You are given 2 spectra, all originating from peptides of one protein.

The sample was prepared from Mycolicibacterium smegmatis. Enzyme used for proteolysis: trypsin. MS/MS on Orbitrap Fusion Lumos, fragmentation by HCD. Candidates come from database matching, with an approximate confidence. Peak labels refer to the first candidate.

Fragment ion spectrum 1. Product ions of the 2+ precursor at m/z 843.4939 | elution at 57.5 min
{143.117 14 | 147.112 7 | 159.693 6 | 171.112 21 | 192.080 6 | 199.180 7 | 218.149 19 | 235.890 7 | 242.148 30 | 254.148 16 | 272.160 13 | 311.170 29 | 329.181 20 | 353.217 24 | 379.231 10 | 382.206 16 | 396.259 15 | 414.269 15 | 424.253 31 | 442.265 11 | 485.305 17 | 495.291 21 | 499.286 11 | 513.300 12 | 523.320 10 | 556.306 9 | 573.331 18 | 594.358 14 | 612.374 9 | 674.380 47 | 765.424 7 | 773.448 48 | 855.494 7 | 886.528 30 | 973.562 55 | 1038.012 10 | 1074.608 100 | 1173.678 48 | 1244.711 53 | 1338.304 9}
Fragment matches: 147.11 y1, 218.15 y2, 573.33 y5, 674.38 y6, 773.45 y7, 886.53 y8, 973.56 y9, 1074.61 y10, 1173.68 y11, 1244.71 y12, 171.11 b2, 242.15 b3, 329.18 b4, 442.27 b5, 513.30 b6, 612.37 b7, 556.31 y5-NH3, 311.17 b4-H2O, 424.25 b5-H2O, 495.29 b6-H2O, 594.36 b7-H2O, 143.12 a2, 414.27 a5, 485.31 a6, 254.15 int(IAS-H2O), 272.16 int(IAS)
Best hit: GIASLAVTSLVTNQIAK
How sure: secure, 99%

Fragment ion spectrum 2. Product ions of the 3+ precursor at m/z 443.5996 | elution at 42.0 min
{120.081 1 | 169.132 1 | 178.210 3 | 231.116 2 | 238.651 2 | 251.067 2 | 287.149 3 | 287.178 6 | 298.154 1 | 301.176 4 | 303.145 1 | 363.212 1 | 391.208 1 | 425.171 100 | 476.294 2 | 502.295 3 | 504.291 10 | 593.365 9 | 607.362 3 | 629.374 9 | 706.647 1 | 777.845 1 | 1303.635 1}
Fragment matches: 629.37 y5, 391.21 b3, 504.29 b4, 301.18 b5++, 502.30 b8++, 607.36 b10++, 303.15 b2-NH3, 363.21 a3, 476.29 a4, 120.08 immonium F
Best hit: YRALPVFRPLP
How sure: secure, 99%

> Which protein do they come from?
Phosphoesterase PA-phosphatase related protein (MSMEI_0618, I7G3N2).

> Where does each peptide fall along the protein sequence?
GIASLAVTSLVTNQIAK (68-84), YRALPVFRPLP (477-487).

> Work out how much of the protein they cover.
Covered residues: 28/487 (6%).